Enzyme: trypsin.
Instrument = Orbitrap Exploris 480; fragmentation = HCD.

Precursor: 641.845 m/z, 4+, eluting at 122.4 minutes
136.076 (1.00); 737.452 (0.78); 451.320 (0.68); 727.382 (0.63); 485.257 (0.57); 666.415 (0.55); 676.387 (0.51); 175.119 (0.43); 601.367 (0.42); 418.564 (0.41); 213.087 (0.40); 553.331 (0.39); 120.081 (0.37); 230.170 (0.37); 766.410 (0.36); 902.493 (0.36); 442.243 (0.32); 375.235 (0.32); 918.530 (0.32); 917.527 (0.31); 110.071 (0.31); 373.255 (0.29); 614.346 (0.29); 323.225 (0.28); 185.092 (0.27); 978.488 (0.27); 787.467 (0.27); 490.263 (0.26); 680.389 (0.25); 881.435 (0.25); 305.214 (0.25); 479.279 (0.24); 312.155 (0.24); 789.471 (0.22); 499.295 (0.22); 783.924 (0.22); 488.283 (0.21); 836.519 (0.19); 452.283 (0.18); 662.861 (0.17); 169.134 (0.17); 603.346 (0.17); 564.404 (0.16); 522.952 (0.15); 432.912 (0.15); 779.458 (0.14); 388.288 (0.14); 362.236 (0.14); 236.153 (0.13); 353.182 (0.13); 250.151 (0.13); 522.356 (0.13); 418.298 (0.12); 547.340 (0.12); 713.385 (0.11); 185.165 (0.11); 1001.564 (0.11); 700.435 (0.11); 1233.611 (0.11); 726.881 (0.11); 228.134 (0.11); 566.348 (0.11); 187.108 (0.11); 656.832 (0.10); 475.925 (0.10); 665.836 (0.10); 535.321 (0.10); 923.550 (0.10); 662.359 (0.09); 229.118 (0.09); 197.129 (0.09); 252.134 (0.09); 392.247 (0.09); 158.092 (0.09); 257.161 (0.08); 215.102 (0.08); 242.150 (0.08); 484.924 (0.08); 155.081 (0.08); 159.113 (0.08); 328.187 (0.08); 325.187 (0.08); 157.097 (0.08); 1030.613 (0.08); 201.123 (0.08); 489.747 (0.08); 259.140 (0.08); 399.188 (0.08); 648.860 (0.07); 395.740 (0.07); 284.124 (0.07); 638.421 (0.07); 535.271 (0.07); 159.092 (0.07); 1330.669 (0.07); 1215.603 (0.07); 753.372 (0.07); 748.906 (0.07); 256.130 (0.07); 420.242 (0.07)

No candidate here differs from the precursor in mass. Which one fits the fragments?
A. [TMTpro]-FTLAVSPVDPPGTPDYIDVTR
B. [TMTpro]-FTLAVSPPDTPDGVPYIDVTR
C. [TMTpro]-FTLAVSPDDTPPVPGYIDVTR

[TMTpro]-FTLAVSPVDPPGTPDYIDVTR, labeled A. Matched b and y fragment ions: 17 for A, 11 for B and 11 for C.

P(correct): 0.99
Interpreted peaks:
Imm-F	120.081
Imm-Y	136.076
y1-NH3	158.092
y1	175.119
internal PPG	252.134
internal PGT	256.130
y2-NH3	259.140
cleaved tag	305.214
internal PVD	312.155
internal IDV	328.187
internal PPGT	353.182
y3	375.235
internal SPVD	399.188
b1	452.283
y8 2+	489.747
y4	490.263
b2-H2O	535.321
b2	553.331
y5	603.346
a3	638.421
y12-H2O 2+	656.832
y12 2+	665.836
b3	666.415
b4	737.452
y6	766.410
b5	836.519
y7	881.435
b6	923.550
y8	978.488
y11-H2O	1215.603
y11	1233.611
y12	1330.669